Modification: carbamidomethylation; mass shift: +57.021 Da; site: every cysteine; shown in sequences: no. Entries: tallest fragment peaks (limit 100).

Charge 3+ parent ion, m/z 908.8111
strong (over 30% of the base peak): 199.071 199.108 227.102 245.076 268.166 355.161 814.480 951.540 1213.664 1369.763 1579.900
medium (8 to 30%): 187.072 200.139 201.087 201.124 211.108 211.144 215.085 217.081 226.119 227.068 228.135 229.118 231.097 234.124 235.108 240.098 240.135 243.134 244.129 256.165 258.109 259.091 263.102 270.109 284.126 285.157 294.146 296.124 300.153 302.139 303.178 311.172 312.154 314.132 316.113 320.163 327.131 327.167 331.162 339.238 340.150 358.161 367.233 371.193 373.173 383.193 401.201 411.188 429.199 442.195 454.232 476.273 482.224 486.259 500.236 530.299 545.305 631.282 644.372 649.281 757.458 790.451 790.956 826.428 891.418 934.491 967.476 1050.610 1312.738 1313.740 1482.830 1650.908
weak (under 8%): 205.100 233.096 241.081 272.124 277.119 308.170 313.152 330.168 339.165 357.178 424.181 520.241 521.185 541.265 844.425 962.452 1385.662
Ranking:
* MTSPEQVTEAAPLGVYVHGLVLEGAR - 99%
Modifications: none | Matched intensity: 47% | Backbone bonds with an ion: 13 of 25 | Precursor neutral mass: 2723.411 Da | Order not fixed by the main ion series: M1-T2, S3-A11, L22-E23, G24-R26
Peak identities: 205.100 [a(2)], 215.085 [b(2)-18], 233.096 [b(2)], 240.098 [int(EGA-18)], 240.135 [int(AAP)], 258.109 [int(EGA)], 268.166 [int(PLG)], 272.124 [int(EAA)], 300.153 [int(LEG)], 303.178 [y(3)], 308.170 [int(HGL)], 312.154 [int(VTE-18)], 320.163 [int(GVY)], 330.168 [int(VTE)], 339.165 [int(EQV-18)], 355.161 [int(PEQ)], 357.178 [int(EQV)], 367.233 [int(PLGV)], 371.193 [int(LEGA)], 373.173 [int(TEAA)], 401.201 [int(VTEA)], 442.195 [int(SPEQ)], 454.232 [int(PEQV)], 476.273 [y(9)^2], 530.299 [int(PLGVY)], 545.305 [y(5)], 644.372 [y(6)], 757.458 [y(7)], 790.451 [y(15)^2], 790.956 [y(15)^2 M+1], 814.480 [y(8)], 951.540 [y(9)], 1050.610 [y(10)], 1213.664 [y(11)], 1312.738 [y(12)], 1313.740 [y(12) M+1], 1369.763 [y(13)], 1482.830 [y(14)], 1579.900 [y(15)]

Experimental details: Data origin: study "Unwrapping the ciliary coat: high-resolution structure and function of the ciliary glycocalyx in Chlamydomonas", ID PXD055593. The sample was obtained from Chlamydomonas reinhardtii. Sample details: strain: M32; genotype: wild type; material: isolated cilia. Protein digestion was performed with trypsin. The mass spectrometer used was Q Exactive HF, with HCD as the fragmentation method.